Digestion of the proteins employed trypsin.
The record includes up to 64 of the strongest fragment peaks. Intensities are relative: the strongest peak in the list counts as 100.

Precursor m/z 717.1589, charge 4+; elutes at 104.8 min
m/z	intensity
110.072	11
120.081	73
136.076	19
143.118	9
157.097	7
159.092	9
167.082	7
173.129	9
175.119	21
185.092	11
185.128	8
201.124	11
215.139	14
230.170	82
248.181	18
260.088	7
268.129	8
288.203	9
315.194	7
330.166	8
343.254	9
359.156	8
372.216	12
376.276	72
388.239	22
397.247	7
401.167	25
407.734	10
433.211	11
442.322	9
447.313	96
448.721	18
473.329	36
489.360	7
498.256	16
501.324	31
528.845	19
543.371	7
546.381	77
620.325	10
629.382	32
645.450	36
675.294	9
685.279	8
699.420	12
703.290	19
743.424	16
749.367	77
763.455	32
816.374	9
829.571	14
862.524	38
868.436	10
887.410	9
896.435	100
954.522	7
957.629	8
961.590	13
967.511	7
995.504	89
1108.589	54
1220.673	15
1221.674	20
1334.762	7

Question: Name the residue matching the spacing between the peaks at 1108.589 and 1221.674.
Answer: The observed gap, 113.085, agrees with the residue mass of leucine or isoleucine (L/I), 113.084.

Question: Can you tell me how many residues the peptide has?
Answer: 24 residues long.

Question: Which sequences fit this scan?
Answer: (+229.16)-FGGEEFVLLLPSTDSSGAIAVVAK(+229.16) - secure, 99%

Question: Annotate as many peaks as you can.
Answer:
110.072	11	unassigned
120.081	73	imm(F)
136.076	19	unassigned
143.118	9	unassigned
157.097	7	internal-PS-CO
159.092	9	unassigned
167.082	7	internal-PS-H2O
173.129	9	unassigned
175.119	21	unassigned
185.092	11	internal-PS
185.128	8	internal-AI
201.124	11	unassigned
215.139	14	unassigned
230.170	82	cleaved tag
248.181	18	unassigned
260.088	7	unassigned
268.129	8	unassigned
288.203	9	unassigned
315.194	7	unassigned
330.166	8	unassigned
343.254	9	unassigned
359.156	8	unassigned
372.216	12	unassigned
376.276	72	y1
388.239	22	unassigned
397.247	7	unassigned
401.167	25	internal-PSTD
407.734	10	unassigned
433.211	11	unassigned
442.322	9	unassigned
447.313	96	y2
448.721	18	unassigned
473.329	36	unassigned
489.360	7	unassigned
498.256	16	unassigned
501.324	31	unassigned
528.845	19	unassigned
543.371	7	unassigned
546.381	77	y3
620.325	10	b4
629.382	32	unassigned
645.450	36	y4
675.294	9	unassigned
685.279	8	unassigned
699.420	12	unassigned
703.290	19	unassigned
743.424	16	unassigned
749.367	77	b5
763.455	32	unassigned
816.374	9	unassigned
829.571	14	y6
862.524	38	unassigned
868.436	10	a6
887.410	9	unassigned
896.435	100	b6
954.522	7	unassigned
957.629	8	y8
961.590	13	unassigned
967.511	7	a7
995.504	89	b7
1108.589	54	b8
1220.673	15	unassigned
1221.674	20	b9
1334.762	7	b10

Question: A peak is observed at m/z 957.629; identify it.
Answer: Peak m/z 957.629 -> y8: the last 8 residues (GAIAVVAK), charge 1+.